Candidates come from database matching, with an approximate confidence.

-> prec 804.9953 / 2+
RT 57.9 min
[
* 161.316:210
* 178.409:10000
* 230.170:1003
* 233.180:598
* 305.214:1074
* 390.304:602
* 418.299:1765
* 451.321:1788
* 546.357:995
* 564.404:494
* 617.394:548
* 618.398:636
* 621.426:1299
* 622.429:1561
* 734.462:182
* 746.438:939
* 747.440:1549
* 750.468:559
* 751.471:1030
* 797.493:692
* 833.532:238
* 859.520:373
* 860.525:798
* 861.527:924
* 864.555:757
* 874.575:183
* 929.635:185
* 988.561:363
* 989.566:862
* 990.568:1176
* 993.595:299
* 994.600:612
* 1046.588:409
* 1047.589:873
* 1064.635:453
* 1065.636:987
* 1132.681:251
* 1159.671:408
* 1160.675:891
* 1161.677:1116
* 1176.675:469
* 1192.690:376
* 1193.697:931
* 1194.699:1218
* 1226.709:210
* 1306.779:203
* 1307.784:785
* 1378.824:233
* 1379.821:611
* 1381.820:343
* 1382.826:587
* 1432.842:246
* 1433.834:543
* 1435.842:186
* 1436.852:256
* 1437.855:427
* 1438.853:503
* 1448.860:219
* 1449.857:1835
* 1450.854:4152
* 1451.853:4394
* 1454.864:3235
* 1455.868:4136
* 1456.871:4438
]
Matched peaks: 451.321 is y1 +K(+304.21); 564.404 is y2 +L; 621.426 is y3 +G; 750.468 is y4 +E; 418.299 is b1 +(+304.21)-L; 546.357 is b2 +Q; 617.394 is b3 +A; 746.438 is b4 +E; 859.520 is b5 +I; 988.561 is b6 +E; 390.304 is a1; 305.214 is tag ion
Match: (+304.21)-LQAEIEGLK(+304.21) (0.90)
Modified residues: a TMTpro tag on the N-terminus and a TMTpro tag on K9 | Theoretical neutral mass: 1607.9744 Da | Precursor mass error: +1.1 ppm | Bonds covered: 8 of 8 | Measured neutral mass: 1607.976 Da | Residues whose order the peaks leave open: none

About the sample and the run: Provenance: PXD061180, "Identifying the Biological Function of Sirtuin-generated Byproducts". The sample under study is from Homo sapiens. Conditions of this sample: strain: HCT116; material: cell lysate; extract: soluble fraction after 48-58 °C heat gradient; multiplexed treatments: water control, O-acetyl-ADP-ribose, ADP-ribose, nicotinamide, NAD, AMP (1 mM each). Cleaved with trypsin. Fragmentation by HCD; spectra measured on Orbitrap Fusion Lumos.